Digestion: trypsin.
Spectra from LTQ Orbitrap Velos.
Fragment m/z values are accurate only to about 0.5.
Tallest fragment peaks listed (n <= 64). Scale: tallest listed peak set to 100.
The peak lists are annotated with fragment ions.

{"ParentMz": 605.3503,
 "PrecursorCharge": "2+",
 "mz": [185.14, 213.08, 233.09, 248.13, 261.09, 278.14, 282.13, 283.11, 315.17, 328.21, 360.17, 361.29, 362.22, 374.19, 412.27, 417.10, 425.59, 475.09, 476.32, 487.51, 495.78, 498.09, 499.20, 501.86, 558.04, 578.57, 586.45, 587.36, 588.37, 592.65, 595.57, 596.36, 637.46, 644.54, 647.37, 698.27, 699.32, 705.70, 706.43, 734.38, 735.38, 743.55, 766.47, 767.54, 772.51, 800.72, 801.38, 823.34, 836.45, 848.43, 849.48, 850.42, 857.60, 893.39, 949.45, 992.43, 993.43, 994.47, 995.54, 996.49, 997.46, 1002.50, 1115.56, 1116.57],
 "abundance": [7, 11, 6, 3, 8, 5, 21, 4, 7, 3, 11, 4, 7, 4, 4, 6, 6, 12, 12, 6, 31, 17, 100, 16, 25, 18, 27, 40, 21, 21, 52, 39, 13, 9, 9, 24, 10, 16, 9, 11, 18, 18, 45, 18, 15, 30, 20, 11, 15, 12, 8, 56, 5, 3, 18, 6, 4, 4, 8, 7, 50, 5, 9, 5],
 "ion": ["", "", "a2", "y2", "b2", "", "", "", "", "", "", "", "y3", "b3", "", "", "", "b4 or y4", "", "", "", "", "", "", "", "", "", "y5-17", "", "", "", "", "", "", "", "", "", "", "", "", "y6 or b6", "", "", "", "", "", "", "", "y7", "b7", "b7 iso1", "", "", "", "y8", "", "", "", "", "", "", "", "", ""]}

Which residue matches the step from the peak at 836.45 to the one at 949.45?
The residue matching the gap of 113.00 is leucine or isoleucine (L/I), residue mass 113.08.

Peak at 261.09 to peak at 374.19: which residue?
The interval measures 113.10 and matches leucine or isoleucine (L/I), residue mass 113.08.

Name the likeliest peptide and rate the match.
LFLTMEINPK(+4.03)
Posterior probability: 0.90